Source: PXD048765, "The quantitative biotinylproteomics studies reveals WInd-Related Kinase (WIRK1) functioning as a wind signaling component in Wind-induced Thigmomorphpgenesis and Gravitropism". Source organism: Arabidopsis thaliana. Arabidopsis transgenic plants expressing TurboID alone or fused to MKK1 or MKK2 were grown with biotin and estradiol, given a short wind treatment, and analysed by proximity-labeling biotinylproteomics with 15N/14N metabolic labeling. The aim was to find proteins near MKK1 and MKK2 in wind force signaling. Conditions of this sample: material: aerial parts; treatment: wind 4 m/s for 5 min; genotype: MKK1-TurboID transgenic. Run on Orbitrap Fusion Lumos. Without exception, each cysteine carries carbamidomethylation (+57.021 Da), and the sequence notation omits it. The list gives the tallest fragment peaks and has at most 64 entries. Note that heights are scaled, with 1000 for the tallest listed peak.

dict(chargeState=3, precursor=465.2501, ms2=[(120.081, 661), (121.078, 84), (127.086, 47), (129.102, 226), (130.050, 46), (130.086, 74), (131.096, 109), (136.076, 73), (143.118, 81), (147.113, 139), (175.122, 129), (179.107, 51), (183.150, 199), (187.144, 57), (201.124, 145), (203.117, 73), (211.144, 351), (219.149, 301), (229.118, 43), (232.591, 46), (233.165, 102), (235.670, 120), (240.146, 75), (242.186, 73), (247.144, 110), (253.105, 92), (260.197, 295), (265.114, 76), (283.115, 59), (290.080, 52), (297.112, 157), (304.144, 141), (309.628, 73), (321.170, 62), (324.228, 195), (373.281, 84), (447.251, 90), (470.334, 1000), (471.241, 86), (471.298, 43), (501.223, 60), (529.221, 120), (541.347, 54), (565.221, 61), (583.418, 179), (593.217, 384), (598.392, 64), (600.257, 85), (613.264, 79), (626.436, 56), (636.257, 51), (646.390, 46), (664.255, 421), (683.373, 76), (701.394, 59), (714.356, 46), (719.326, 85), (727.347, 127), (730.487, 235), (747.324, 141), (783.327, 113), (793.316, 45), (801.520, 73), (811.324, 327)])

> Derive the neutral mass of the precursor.
Evaluating 3 × (m/z − 1.00728) gives 1392.728 Da.

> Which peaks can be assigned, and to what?
147.113 (y1) | 260.197 (y2) | 373.281 (y3) | 187.144 (y3(2+)) | 470.334 (y4) | 235.670 (y4(2+)) | 583.418 (y5) | 730.487 (y6) | 801.520 (y7) | 304.144 (b2) | 232.591 (b3(2+)) | 593.217 (b4) | 297.112 (b4(2+)) | 664.255 (b5) | 811.324 (b6) | 129.102 (y1-H2O) | 130.086 (y1-NH3) | 242.186 (y2-H2O) | 240.146 (b2-CH4SO) | 529.221 (b4-CH4SO) | 600.257 (b5-CH4SO) | 747.324 (b6-CH4SO) | 793.316 (b6-H2O) | 565.221 (a4) | 636.257 (a5) | 783.327 (a6) | 183.150 (internal IP-CO) | 211.144 (internal IP) | 290.080 (internal CE) | 324.228 (internal IPL) | 471.298 (internal FIPL) | 120.081 (immonium F)

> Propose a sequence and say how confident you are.
1) RM[Oxidation]CEAFIPLLK	confident, 99%